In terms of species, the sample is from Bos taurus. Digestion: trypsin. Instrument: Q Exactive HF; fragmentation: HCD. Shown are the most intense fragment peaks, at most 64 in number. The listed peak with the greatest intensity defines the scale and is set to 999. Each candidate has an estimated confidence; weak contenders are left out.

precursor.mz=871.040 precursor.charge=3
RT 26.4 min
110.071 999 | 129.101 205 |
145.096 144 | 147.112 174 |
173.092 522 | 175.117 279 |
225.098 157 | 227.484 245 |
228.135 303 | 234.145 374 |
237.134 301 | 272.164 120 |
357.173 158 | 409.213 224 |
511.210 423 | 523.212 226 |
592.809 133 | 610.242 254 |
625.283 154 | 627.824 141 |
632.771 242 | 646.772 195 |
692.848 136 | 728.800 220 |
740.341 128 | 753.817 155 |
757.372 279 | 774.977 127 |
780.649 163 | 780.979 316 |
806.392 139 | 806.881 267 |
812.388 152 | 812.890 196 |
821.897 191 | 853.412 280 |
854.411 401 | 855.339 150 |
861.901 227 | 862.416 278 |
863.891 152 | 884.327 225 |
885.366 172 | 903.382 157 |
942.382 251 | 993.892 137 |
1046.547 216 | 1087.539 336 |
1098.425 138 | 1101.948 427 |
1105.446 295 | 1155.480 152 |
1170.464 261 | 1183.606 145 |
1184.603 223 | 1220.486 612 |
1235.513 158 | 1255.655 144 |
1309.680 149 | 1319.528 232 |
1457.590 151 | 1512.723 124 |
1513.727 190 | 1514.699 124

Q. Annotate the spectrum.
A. y1 +K at 147.112 | y2 +S at 234.145 | y4 +C(+57.02)E at 523.212 | y5 +S at 610.242 | y7 +FQ at 885.366 | y8 +G at 942.382 | y9 +Y at 1105.446 | y10 +D at 1220.486 | y11 +V at 1319.528 | y12 2+ +H at 728.800 | y16 2+ at 993.892 | y18 2+ +SE at 1101.948 | y19 2+ +H at 1170.464 | y19 3+ at 780.649 | b2 +TA at 173.092 | b3 +V at 272.164 | b4 +H at 409.213 | b6 +SE at 625.283 | b8 +FM at 903.382 | b10 +HD at 1155.480 | b11 2+ +H at 646.772 | b13 2+ +VD at 753.817 | y1-H2O at 129.101 | a2 at 145.096 | int(HS) at 225.098 | int(VH) at 237.134 | H immonium at 110.071 | y19 3+ iso1 at 780.979

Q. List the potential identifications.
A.
1) TAVHSEFMHDHVDYGFQSC(+57.02)ESK | very high, 99%